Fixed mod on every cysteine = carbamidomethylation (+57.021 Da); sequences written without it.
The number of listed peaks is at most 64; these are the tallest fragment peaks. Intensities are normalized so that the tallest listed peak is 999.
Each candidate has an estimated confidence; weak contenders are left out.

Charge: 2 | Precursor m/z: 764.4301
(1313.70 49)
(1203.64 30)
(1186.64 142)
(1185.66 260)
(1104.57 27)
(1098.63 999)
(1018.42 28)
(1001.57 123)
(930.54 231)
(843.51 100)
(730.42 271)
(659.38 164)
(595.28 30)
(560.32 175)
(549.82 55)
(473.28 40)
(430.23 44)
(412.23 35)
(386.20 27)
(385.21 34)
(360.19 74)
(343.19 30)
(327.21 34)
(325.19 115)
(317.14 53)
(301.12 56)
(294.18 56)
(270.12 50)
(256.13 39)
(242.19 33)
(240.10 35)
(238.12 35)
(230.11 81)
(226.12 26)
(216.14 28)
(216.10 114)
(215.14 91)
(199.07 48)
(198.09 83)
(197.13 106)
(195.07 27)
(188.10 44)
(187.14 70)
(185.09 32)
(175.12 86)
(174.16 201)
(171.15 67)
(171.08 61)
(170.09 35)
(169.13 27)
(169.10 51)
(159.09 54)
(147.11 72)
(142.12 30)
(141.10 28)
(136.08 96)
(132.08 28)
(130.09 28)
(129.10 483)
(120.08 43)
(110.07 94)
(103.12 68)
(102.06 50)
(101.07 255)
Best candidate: LTQSPASLAVSLGQR (99%)
Precursor mass error: +2.6 ppm | Cleavages seen: 12 of 14 | Cleavage: one end was not made by the enzyme
Ion assignments: 175.12 (y1); 360.19 (y3); 473.28 (y4); 560.32 (y5); 659.38 (y6); 730.42 (y7); 843.51 (y8); 930.54 (y9); 1001.57 (y10); 1098.63 (y11); 549.82 (y11++); 1185.66 (y12); 1313.70 (y13); 215.14 (b2); 343.19 (b3); 430.23 (b4); 197.13 (b2-H2O); 325.19 (b3-H2O); 187.14 (a2); 141.10 (PA-CO internal); 169.10 (PA internal); 185.09 (SP internal); 188.10 (QS-CO internal); 216.10 (QS internal); 230.11 (TQ internal); 238.12 (SPA-H2O internal); 256.13 (SPA internal); 317.14 (TQS internal); 386.20 (SLGQ internal); 101.07 (imm. Q); 216.14 (b2 isotope)

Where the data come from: The sample derives from Rattus norvegicus. Sample conditions: material: primary hippocampal neurons, immunoprecipitate; time: 10 days in vitro. Digestion of the proteins employed trypsin. MS used: Q Exactive HF-X. Processing: isotope clusters collapsed and converted to charge 1; other peaks left as measured.